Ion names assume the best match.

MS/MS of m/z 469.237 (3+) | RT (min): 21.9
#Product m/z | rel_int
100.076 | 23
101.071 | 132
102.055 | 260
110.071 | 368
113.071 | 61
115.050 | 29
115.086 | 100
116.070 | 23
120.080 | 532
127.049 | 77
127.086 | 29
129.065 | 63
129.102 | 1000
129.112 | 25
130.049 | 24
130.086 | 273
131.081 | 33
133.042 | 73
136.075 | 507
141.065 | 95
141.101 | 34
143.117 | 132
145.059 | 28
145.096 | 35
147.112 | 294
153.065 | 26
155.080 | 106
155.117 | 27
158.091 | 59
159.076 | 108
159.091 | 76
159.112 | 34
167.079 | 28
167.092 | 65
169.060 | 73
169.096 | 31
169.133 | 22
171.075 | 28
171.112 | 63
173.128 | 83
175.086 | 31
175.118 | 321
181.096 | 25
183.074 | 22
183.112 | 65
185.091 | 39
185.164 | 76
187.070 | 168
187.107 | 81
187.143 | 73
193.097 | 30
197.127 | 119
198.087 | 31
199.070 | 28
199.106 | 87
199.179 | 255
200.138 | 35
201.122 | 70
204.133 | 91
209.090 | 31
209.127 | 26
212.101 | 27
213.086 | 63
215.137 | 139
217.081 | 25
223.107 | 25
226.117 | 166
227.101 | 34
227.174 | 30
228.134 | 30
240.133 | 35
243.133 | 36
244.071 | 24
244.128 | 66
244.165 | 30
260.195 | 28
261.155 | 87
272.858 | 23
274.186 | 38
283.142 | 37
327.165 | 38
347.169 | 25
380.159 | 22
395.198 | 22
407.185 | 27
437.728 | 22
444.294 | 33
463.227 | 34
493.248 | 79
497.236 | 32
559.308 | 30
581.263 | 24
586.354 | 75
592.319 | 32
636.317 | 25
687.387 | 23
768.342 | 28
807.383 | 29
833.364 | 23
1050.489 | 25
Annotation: 147.112 y1, 261.155 y2, 131.081 y2^2+, 463.227 y3, 497.236 y8^2+, 1050.489 y9, 227.174 b2, 129.102 y1-H2O, 130.086 y1-NH3, 244.128 y2-NH3, 395.198 y6-H2O^2+, 581.263 y10-H2O^2+, 199.179 a2, 102.055 imm(E), 159.091 imm(W)
Peptide: LLEGGETDKW[+15.9949]NK
Probability: 75%
Runners-up: none of these, probability 25%
Precursor neutral mass: 1404.689 Da

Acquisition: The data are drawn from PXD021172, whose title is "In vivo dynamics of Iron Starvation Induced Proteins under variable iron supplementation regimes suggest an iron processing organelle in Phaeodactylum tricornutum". Organism(s): Phaeodactylum tricornutum. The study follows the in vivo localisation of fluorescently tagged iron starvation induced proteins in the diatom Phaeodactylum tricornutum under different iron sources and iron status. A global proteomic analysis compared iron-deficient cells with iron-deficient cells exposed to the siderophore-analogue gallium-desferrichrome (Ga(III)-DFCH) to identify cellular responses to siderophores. Conditions of this sample: material: cells. Peptides were generated by digestion with trypsin. The data come from Q Exactive Plus.